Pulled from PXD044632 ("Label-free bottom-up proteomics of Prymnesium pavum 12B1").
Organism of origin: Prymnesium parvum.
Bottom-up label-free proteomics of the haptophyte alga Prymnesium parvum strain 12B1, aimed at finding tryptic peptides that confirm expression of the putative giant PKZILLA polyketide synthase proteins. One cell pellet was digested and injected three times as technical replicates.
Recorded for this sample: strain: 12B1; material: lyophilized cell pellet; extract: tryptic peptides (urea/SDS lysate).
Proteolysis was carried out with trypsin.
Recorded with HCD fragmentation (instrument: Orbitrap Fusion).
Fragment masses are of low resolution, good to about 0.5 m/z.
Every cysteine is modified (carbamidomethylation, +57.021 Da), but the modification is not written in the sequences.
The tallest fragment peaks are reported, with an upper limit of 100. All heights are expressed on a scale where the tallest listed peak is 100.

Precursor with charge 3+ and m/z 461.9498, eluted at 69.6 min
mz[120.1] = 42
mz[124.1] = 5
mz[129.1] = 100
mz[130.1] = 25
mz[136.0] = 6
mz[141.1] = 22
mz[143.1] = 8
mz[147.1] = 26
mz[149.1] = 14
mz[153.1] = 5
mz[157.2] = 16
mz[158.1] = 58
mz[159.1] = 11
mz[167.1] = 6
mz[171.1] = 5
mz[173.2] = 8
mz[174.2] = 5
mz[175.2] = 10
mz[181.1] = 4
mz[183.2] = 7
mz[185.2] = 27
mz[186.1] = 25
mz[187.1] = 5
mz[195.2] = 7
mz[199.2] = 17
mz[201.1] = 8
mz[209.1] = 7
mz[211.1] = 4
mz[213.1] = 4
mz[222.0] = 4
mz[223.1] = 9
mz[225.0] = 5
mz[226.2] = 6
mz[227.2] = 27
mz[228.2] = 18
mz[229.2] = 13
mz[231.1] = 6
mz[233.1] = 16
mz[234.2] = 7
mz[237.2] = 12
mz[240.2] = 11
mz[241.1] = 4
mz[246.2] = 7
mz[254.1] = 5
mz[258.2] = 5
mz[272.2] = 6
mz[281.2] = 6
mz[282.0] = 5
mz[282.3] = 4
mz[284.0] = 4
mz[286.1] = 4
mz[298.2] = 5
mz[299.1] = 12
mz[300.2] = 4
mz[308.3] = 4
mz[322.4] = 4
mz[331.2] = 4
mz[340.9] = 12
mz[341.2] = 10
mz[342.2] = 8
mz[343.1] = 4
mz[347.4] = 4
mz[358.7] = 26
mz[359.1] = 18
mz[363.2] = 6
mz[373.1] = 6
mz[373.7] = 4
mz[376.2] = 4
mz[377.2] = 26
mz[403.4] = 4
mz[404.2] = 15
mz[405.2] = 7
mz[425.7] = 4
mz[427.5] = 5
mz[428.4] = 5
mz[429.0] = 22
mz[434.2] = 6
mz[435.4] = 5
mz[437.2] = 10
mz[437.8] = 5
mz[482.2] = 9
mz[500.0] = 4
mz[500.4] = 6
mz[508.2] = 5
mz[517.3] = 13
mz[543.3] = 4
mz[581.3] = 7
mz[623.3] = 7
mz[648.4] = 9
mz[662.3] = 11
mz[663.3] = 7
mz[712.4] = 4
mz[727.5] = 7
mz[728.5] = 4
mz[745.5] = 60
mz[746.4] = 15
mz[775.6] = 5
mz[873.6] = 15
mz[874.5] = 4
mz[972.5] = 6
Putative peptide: NALLVKPMLGTVK
Conf.: firm
Other candidates: none close
Molecular formula: C63H114N16O16S
Calculated monoisotopic mass: 1382.8319 Da
Precursor error: -3.2 ppm
Backbone bonds with an ion: 9 of 12
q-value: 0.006
Protein match: Uncharacterized protein (AB1Y20_002560, A0AB34JB72)
Residues: 36-48
Observed mass: 1382.828 Da
Peak annotations:
y1 147.1
y2 246.2
y4 404.2
y5 517.3
y6 648.4
y7 745.5
y8 873.6
y8++ 437.2
y9 972.5
y10++ 543.3
b3 299.1
y1-H2O 129.1
b3-H2O 281.2
a2 158.1
b9-NH3++ or b9-H2O++ 482.2
y7 isotope 746.4
y8 isotope 874.5